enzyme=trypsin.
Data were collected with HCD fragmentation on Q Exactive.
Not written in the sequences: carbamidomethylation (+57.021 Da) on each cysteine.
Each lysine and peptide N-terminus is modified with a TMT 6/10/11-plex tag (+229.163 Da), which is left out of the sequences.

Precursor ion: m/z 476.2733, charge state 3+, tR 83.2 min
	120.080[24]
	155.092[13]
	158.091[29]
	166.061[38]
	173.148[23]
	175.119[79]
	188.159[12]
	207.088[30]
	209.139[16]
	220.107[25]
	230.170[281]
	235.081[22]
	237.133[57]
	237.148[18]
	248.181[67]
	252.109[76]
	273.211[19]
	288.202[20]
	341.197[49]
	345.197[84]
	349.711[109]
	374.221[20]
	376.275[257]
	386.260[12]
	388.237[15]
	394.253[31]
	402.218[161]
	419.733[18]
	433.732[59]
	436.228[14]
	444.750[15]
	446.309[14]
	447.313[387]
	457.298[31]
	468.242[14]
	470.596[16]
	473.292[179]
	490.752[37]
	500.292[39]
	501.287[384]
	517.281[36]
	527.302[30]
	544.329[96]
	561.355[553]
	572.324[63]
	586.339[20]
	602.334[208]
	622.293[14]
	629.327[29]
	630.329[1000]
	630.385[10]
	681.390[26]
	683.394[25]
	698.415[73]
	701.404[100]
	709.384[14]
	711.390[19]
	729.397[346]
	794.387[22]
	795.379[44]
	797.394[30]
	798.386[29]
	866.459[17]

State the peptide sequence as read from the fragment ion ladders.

Neutral mass 1425.798 Da (precursor m/z 476.2733, 3+).

y ladder from the C-terminus, baseline water + proton = 19.018:
y1 376.275: +357.257 = K(+229.16)
y2 447.313: +71.038 = A
y3 561.355: +114.042 = N
y4 698.415: +137.060 = H
From the last y ion to the intact peptide (MH+): 728.39 = a gap, not read here

b series, N-terminal end first, starting from the mass of a proton (1.007):
b1 345.197: +344.190 = D with the terminal +229.16
b2 402.218: +57.021 = G
b3 501.287: +99.069 = V
b4 630.329: +129.042 = E
b5 729.397: +99.068 = V
b6 866.459: +137.062 = H
Last b -> MH+ - H2O (whole peptide): 542.34 = a gap, not read here

DGVEVHNAK, calculated mass 1425.798 Da, is the peptide that was matched.

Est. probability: 0.99
Peaks accounted for: 209.139: VH-CO internal; 230.170: intact tag; 237.133: VH internal; 252.109: HN internal; 341.197: y4-NH3++; 345.197: b1; 349.711: y4++; 374.221: a2; 376.275: y1; 402.218: b2; 433.732: b6++; 447.313: y2; 470.596: precursor-NH3+++; 473.292: a3; 490.752: b7++; 501.287: b3; 544.329: y3-NH3; 561.355: y3; 602.334: a4; 630.329: b4; 681.390: y4-NH3; 698.415: y4; 701.404: a5; 711.390: b5-H2O; 729.397: b5; 866.459: b6